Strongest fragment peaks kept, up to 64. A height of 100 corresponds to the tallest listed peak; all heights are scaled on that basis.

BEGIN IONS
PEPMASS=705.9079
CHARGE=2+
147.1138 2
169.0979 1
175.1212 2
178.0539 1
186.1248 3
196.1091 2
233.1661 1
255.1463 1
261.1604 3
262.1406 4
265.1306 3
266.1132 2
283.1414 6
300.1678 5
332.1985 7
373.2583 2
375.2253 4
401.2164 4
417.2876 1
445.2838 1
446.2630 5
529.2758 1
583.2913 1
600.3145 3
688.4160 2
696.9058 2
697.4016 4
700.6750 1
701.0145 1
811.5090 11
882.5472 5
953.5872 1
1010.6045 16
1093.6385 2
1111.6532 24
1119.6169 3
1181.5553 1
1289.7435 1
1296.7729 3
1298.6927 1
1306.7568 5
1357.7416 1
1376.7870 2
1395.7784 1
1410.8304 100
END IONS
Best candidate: NK[Carbamidomethyl]TGAAPIIDVVR (moderate) / [Carbamidomethyl]-NKTGAAPIIDVVR (very low)
Localization is not certain.
Protein match: Large ribosomal subunit protein uL15 (RPL27A, P46776)
Location: 93-105
Interpreted peaks (best match):
* 1111.6532 = y_11
* 1010.6045 = y_10
* 811.5090 = y_7
* 283.1414 = b_2-17
* 882.5472 = y_8
* 300.1678 = b_2
* 697.4016 = parent-17(2+)
* 401.2164 = b_3
* 1296.7729 = y_12
* 1119.6169 = b_11-18
* 600.3145 = b_6
* 175.1212 = y_1
* 696.9058 = parent-18(2+)
* 373.2583 = y_3
* 1093.6385 = y_11-18
* 953.5872 = y_9
* 529.2758 = b_5
* 583.2913 = b_6-17

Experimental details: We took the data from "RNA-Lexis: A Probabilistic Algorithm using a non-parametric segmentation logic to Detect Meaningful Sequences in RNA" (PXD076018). Species of origin: Homo sapiens. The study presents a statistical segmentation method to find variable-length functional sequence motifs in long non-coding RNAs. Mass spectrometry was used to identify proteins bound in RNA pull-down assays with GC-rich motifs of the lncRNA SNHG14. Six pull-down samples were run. Digestion enzyme: trypsin. MS/MS acquired on Orbitrap Exploris 480. Peaks come from MaxQuant's processed lists, in which most multiply charged fragments are given as 1+.